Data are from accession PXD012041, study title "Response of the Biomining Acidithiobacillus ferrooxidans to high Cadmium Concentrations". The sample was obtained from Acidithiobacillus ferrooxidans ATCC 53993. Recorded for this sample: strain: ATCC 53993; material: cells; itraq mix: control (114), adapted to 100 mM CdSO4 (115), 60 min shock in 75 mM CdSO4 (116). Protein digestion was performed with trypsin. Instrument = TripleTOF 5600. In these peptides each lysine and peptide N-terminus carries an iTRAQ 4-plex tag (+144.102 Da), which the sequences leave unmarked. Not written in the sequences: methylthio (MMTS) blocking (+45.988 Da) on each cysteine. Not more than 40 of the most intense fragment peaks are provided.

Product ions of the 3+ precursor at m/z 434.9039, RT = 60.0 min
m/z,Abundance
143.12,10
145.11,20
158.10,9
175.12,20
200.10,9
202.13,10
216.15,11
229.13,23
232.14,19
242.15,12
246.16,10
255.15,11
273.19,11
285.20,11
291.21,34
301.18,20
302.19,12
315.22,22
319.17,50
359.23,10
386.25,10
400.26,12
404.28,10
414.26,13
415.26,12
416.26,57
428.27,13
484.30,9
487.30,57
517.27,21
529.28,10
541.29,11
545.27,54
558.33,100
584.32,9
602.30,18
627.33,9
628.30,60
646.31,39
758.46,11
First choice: SSPETVAAGLAR - firm, 99%
Modified residues: only the fixed ones
Chemical formula: C52[13C]3H95N16[15N]O19
Theoretical neutral mass: 1301.7061 Da
Mass error: -12.4 ppm
Explained intensity: 62%
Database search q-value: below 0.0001
Precursor neutral mass: 1301.690 Da
Peaks accounted for: 175.12 y1 | 246.16 y2 | 359.23 y3 | 416.26 y4 | 487.30 y5 | 558.33 y6 | 758.46 y8 | 232.14 b1 | 319.17 b2 | 545.27 b4 | 646.31 b5 | 229.13 y2-NH3 | 628.30 b5-H2O | 517.27 a4 | 200.10 int. AAG